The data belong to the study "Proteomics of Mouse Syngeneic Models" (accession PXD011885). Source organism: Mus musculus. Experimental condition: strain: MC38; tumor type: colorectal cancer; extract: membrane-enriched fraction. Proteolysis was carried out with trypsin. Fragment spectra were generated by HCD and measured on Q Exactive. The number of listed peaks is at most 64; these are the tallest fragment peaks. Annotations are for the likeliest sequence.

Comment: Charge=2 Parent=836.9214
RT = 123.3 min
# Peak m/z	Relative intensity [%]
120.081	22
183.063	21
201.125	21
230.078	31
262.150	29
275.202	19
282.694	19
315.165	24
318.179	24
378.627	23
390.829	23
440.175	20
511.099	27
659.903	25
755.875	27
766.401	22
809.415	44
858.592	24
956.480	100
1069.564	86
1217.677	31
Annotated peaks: 318.179 y3 +NGK, 809.415 y8, 956.480 y9 +F, 1069.564 y10 +L, 230.078 b3 +GGD, 440.175 b5-NH3, 120.081 immonium F
Proposed sequence: GGDINFLFTGFSVNGK
Conf.: fairly confident, 90%
Mass error: +1.5 ppm
Explained intensity: 49%
Bonds covered: 5 of 15
Protein: BOS complex subunit NOMO1 (Nomo1, Q6GQT9)
Protein positions: 111-126
Organism: Mus musculus
Measured neutral mass: 1671.828 Da
Order taken from the database: G1-D3, I4-F6, T9-V13, N14-K16